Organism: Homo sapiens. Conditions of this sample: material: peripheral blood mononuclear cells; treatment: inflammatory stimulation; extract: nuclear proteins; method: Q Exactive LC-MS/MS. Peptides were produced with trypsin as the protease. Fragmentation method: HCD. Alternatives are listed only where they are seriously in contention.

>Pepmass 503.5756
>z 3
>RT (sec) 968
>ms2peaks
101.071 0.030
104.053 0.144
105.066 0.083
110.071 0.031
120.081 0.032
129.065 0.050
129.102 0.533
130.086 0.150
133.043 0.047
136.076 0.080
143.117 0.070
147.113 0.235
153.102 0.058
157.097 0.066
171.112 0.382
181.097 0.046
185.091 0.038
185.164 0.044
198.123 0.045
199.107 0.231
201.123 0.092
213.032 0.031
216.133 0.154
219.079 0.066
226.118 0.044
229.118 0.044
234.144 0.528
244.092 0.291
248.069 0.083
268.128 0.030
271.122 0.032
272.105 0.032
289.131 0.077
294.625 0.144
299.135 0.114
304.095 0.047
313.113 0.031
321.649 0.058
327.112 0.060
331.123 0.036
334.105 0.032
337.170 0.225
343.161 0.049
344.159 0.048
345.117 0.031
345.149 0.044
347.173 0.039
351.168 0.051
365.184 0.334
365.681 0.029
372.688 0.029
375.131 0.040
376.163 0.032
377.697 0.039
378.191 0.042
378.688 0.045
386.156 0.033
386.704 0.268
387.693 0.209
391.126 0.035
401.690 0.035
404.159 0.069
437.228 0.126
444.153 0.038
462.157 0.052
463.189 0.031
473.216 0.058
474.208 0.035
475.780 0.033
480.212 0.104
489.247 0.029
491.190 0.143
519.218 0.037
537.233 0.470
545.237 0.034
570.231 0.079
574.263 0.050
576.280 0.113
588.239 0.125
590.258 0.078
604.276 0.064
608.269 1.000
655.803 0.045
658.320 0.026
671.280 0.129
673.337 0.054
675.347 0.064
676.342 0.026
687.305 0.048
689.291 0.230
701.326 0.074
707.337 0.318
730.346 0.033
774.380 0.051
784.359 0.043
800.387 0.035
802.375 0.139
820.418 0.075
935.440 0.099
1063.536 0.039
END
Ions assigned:
147.113: y1 +K
234.144: y2 +S
365.184: y3 +M
480.212: y4 +D
537.233: y5 +G
608.269: y6 +A
707.337: y7 +V
820.418: y8 +I
935.440: y9 +D
1063.536: y10 +K
655.803: y12^2 +SC(cam)
199.107: b2 +TP
574.263: b5 +SC(cam)K
689.291: b6 +D
345.149: b6^2
802.375: b7 +I
401.690: b7^2
129.102: y1-18
130.086: y1-17
216.133: y2-18
347.173: y3-18
463.189: y4-17
519.218: y5-18
590.258: y6-18
181.097: b2-18
268.128: b3-18
671.280: b6-18
784.359: b7-18
171.112: a2
774.380: a7
101.071: internal-AG-28
129.065: internal-AG
157.097: internal-PS-28
185.091: internal-PS
201.123: internal-DI-28
219.079: internal-MS
229.118: internal-DI
244.092: internal-AGD
248.069: internal-SC(cam)
289.131: internal-C(cam)K
304.095: internal-GDM
334.105: internal-DMS
343.161: internal-VAGD
375.131: internal-AGDM
376.163: internal-SC(cam)K
391.126: internal-GDMS
404.159: internal-C(cam)KD
473.216: internal-PSC(cam)K
491.190: internal-SC(cam)KD
588.239: internal-PSC(cam)KD
701.326: internal-PSC(cam)KDI
104.053: imm(M)
133.043: imm(C(cam))
Peptide candidates:
1. TPSC(cam)KDIVAGDMSK, 99%
Molecular formula: C61H105N17O23S2
Calculated monoisotopic mass: 1507.7011 Da
Share of listed intensity explained: 71%
Residues the ladder does not order: T1-P2, S3-C4